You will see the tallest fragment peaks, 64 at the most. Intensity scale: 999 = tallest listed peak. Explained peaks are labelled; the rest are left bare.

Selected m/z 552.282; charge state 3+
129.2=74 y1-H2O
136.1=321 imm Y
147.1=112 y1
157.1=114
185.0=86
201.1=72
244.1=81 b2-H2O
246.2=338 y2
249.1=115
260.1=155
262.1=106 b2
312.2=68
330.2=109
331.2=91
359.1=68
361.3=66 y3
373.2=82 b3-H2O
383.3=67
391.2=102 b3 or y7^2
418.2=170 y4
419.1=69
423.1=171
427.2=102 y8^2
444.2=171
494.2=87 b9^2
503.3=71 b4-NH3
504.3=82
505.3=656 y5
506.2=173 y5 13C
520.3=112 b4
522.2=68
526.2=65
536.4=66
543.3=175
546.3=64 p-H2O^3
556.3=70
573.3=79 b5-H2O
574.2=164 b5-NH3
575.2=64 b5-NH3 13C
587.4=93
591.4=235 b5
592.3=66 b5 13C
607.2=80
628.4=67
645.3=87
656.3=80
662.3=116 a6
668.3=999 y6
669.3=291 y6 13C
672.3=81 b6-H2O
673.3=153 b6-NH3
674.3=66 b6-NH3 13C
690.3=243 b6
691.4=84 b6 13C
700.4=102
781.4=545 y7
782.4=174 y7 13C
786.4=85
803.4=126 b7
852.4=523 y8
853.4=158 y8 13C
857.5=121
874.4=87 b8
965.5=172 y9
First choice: FNEEAVLALYSGDVK 99%
Modified residues: none | Calculated monoisotopic mass: 1653.8250 Da | Explained intensity: 73% | Bonds covered: 12 of 14 | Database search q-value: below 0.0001 | Neutral mass: 1653.824 Da

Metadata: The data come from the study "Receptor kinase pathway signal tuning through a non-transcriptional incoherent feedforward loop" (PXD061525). Sampled organism(s): Arabidopsis thaliana. Protein digestion was performed with trypsin. Which instrument? Orbitrap Fusion. Fragment masses are of low resolution, good to about 0.5 m/z.